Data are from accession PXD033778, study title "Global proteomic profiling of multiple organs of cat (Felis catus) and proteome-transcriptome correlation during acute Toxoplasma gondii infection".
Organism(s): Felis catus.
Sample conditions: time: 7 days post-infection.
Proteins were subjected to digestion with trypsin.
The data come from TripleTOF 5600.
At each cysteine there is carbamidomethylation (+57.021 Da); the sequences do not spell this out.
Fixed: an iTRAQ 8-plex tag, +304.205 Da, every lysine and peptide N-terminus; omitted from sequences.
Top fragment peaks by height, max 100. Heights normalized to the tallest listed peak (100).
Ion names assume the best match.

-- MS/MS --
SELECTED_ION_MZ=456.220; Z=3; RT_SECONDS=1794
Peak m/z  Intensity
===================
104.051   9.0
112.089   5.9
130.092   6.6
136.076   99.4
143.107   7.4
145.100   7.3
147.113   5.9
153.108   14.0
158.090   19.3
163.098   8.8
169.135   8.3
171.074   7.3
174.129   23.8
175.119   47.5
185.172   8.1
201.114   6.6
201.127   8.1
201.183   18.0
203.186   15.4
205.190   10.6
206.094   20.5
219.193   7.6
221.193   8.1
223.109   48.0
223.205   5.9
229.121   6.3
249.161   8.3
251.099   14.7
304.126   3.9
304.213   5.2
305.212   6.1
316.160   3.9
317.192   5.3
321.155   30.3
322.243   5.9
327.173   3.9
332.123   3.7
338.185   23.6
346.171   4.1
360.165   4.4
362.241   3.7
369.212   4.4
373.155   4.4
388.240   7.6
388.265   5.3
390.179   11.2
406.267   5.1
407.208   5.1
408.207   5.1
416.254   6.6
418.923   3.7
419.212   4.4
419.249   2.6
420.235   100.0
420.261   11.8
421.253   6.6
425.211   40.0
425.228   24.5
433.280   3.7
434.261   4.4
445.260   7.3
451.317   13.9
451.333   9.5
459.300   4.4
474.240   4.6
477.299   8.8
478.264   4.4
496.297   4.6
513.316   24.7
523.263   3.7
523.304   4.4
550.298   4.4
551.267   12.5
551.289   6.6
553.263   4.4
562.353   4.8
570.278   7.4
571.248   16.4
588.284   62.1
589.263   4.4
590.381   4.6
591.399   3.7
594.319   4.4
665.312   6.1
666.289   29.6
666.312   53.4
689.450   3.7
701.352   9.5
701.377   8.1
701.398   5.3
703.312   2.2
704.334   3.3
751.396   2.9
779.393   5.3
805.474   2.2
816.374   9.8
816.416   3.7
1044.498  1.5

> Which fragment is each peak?
175.119 = y1, 338.185 = y2, 425.211 = y3, 588.284 = y4, 701.352 = y5, 816.374 = y6, 420.235 = b1, 551.289 = b2, 666.312 = b3, 779.393 = b4, 158.090 = y1-NH3, 321.155 = y2-NH3, 407.208 = y3-H2O, 570.278 = y4-H2O, 571.248 = y4-NH3, 751.396 = a4, 229.121 = DL internal, 104.051 = M immonium, 136.076 = Y immonium, 305.212 = cleaved tag

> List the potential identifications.
DMDLYSYR
How sure: 0.99

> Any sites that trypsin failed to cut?
No, none.

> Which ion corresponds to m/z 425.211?
Ion y3 is the peak at m/z 425.211: the last 3 residues (SYR), charge 1+.